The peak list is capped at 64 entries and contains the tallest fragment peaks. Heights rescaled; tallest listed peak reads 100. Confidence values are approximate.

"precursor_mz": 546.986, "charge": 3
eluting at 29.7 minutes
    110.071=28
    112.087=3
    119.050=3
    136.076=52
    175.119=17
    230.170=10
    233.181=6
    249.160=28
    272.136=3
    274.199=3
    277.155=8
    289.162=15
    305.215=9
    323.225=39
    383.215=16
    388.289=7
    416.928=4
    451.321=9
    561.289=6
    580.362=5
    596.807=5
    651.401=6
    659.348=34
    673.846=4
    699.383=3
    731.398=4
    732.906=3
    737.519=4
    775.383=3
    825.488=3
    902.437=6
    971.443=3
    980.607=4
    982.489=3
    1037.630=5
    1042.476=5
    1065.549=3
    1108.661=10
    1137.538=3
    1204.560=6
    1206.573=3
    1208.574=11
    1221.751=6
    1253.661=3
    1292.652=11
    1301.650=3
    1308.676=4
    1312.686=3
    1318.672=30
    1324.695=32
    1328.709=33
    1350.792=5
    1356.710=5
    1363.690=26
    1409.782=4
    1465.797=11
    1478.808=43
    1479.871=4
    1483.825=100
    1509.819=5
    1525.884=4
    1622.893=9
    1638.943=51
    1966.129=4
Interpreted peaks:
y1	175.119
y2	289.162
y6	659.348
y8	902.437
b1	737.519
b3	980.607
b4	1037.630
b5	1108.661
b6	1221.751
b7	1350.792
y2-NH3	272.136
precursor	1638.943
R-NH3 immonium	112.087
tag ion	305.215
Putative IDs:
  [TMTpro]-K[TMTpro]QDGAIENR | 90%
Modified residues: a TMTpro tag on the N-terminus and a TMTpro tag on K1 | Elemental formula: C57[13C]14H121N17[15N]4O22 | Theoretical neutral mass: 1637.9346 Da | Explained intensity: 22% | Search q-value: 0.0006 | Source protein: Plasma membrane calcium-transporting ATPase 1 (Atp2b1, P11505) | Protein positions: 312-320 | Protein's organism: Rattus norvegicus | Neutral mass: 1637.936 Da

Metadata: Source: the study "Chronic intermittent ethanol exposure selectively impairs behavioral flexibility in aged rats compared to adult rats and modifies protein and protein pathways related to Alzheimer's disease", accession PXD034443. The sample is from Rattus norvegicus. Digestion: trypsin. MS/MS acquired on Q Exactive HF.